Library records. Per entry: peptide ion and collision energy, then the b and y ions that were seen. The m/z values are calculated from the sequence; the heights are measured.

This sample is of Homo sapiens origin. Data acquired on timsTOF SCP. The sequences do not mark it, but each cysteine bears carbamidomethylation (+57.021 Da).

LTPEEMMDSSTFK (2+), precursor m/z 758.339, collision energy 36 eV
569.293 (64) y5
684.320 (100) y6
815.360 (62) y7
946.401 (68) y8
1301.539 (76) y11

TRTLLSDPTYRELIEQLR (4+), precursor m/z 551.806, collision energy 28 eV
329.698 (75) y5++
336.706 (17) b6++
359.204 (66) b3
416.262 (39) y3
442.745 (81) b8++
472.288 (89) b4
528.812 (21) y8++
545.304 (60) y4
585.372 (46) b5
610.343 (58) y9++
658.388 (28) y5
660.867 (95) y10++
672.404 (74) b6
709.394 (100) y11++
717.373 (34) b12++
766.907 (70) y12++
771.472 (43) y6
773.915 (75) b13++
787.431 (57) b7
810.423 (52) y13++
830.457 (68) b14++
900.515 (44) y7

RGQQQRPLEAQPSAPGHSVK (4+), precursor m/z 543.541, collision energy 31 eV
246.181 (36) y2
312.677 (37) y6++
348.195 (4) y7++
426.233 (37) b7++
440.238 (52) y9++
470.247 (42) b4
470.272 (30) y4
482.775 (57) b8++
527.294 (27) y5
539.786 (57) y11++
547.297 (65) b9++
582.815 (58) b10++
598.306 (24) b5
624.346 (100) y6
646.845 (96) b11++
695.371 (23) b12++
695.383 (44) y7
709.375 (28) y14++
738.887 (36) b13++
754.407 (24) b6
774.406 (93) b14++
782.416 (30) y8
851.443 (31) b16++
879.468 (89) y9

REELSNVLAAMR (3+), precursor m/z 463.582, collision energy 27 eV
308.158 (48) b5++
377.197 (51) y3
415.194 (62) b3
448.234 (100) y4
528.278 (30) b4
561.318 (61) y5
615.310 (87) b5
660.386 (20) y6
729.353 (43) b6
774.429 (93) y7
828.421 (56) b7
941.505 (38) b8

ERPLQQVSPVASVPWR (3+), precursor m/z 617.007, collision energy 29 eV
376.706 (76) b6++
426.240 (89) b7++
456.259 (86) y8++
458.251 (44) y3
518.283 (73) b9++
557.319 (72) y4
567.817 (84) b10++
624.346 (76) b5
644.352 (56) y5
646.852 (100) b12++
715.389 (7) y6
752.405 (22) b6
814.457 (52) y7
851.473 (89) b7
911.510 (63) y8
938.505 (72) b8
998.542 (54) y9